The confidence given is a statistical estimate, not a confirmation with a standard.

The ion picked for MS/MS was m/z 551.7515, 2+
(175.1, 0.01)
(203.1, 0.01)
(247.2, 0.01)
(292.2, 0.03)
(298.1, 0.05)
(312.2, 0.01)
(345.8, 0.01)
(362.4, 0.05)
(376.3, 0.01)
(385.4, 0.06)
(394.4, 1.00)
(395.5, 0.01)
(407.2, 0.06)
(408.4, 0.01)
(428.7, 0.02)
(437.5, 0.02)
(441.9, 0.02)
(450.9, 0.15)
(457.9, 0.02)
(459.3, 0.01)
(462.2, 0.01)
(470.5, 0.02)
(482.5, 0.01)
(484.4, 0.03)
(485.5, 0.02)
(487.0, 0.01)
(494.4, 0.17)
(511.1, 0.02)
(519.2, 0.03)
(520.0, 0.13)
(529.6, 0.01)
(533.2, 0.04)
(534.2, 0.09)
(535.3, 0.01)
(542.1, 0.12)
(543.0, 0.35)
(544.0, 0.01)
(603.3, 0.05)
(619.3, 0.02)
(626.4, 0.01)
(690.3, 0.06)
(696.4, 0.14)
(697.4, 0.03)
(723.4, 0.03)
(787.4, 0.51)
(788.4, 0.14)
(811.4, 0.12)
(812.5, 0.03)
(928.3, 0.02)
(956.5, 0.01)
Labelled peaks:
m/z 298.1: b3-H2O+
m/z 394.4: y7++
m/z 450.9: y8++
m/z 494.4: y9++
m/z 543.0: p-H2O++
m/z 603.3: y5+
m/z 690.3: y6+
m/z 787.4: y7+
m/z 788.4: y7+ isotope
Hits:
1. DSLPSGSM[Oxidation]HR (confidence 0.99)
Theoretical neutral mass: 1101.4873 Da
Mass error: +1.0 ppm
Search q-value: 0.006
From protein: DNA-binding protein (BatF92_21130, A0A0P0F5E1)
Residues: 14-23
Neutral mass: 1101.488 Da
Stretches of unproven order: G6-R10

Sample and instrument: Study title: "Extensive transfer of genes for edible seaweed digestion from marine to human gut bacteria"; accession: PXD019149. Organism(s): Bacteroides thetaiotaomicron. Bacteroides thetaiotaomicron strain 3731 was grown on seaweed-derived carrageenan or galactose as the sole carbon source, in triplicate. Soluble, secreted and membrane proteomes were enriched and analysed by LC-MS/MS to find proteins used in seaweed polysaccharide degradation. Cells harvested in mid-exponential phase; soluble proteome by sonication, then SDS-PAGE with 10 gel slices and trypsin digestion; nano-UPLC C18 reversed-phase on LTQ-Orbitrap. Recorded for this sample: strain: 3731. Proteins were subjected to digestion with trypsin. The instrument was LTQ Orbitrap Classic, and the fragmentation method was CID. Fragment tolerance: 0.5 m/z.